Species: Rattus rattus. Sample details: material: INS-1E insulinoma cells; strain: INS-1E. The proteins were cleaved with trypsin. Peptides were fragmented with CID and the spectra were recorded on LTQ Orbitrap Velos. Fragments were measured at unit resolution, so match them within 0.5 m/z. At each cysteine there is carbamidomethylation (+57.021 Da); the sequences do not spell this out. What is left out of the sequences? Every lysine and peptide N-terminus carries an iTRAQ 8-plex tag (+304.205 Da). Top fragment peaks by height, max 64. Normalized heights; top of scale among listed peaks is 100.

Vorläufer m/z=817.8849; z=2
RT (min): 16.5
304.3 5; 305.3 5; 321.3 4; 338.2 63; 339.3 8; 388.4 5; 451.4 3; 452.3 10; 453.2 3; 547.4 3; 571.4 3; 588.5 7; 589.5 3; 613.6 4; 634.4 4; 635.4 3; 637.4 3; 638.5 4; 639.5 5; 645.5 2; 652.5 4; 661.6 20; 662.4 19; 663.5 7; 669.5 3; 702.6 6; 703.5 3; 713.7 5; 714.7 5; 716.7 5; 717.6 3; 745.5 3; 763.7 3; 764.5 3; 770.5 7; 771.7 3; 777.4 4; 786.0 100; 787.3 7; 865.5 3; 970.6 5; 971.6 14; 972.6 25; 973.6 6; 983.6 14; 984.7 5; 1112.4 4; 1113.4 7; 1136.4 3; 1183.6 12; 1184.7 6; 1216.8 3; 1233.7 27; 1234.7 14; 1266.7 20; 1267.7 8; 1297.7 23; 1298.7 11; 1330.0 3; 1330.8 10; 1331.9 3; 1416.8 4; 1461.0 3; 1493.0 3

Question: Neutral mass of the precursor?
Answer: That works out to 1633.755 Da: (m/z − 1.00728) × 2.

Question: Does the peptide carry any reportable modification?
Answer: Yes. On the peptide: oxidation on M1.

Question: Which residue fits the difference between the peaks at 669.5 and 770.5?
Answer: It works out to 101.0, which fits threonine (T) (residue mass 101.0).

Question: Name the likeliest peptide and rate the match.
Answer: {"M(+15.99)AEGGVTSEDYR": 0.99}

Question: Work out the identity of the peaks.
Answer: 321.3: y2-NH3, 338.2: y2, 452.3: b1, 634.4: b3-H2O, 652.5: b3, 669.5: y5, 770.5: y6, 771.7: y6 isotope, 865.5: b6, 983.6: y9, 984.7: y9 isotope, 1183.6: y11, 1184.7: y11 isotope, 1297.7: b10, 1298.7: b10 isotope

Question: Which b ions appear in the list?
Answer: b1, b3, b6 and b10.

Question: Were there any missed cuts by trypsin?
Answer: None were missed.

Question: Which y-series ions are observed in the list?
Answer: y2, y5, y6, y9 and y11.

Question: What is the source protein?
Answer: Ataxin-3 (Atxn3, O35815, Rattus norvegicus), residues 48 to 59.